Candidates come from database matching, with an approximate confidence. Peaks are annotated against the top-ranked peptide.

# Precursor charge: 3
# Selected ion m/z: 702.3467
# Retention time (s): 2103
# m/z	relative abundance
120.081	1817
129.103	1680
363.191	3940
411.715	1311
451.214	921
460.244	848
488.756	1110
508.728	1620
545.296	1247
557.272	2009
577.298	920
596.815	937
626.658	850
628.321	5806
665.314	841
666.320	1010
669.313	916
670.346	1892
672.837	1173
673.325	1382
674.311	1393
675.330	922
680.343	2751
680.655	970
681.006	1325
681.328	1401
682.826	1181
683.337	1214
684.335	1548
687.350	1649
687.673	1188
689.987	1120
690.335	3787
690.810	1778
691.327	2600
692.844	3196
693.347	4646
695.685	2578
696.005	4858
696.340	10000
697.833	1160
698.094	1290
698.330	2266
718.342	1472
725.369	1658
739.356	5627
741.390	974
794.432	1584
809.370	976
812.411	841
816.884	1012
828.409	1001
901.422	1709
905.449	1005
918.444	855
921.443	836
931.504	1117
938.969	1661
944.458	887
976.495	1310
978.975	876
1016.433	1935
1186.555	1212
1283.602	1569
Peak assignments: 557.272 y5; 670.346 y6; 741.390 y7; 901.422 y8; 451.214 y8++; 508.728 y9++; 1186.555 y11; 1283.602 y12; 739.356 y14++; 628.321 b5; 725.369 b6; 363.191 b6++; 411.715 b7++; 460.244 b8++; 976.495 b9; 488.756 b9++; 545.296 b10++; 682.826 b12++; 718.342 b13++; 129.103 y1-H2O; 120.081 b2-NH3++; 674.311 b12-NH3++; 696.340 parent-H2O+++; 577.298 int PPPGLD
Suggested sequence: VRGWEPPPGLDC[Carbamidomethyl]AISEGHK
Match confidence: 99%
Mods: carbamidomethylation on C12 | Calculated mass: 2104.0160 Da | Precursor mass error: +1.1 ppm | Bonds covered: 10 of 18 | Neutral mass: 2104.018 Da | Order not fixed by the main ion series: V1-E5, S15-K19

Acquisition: Conditions of this sample: run type: standard. Ion dissociation was performed by HCD. Origin: chemical peptide synthesis.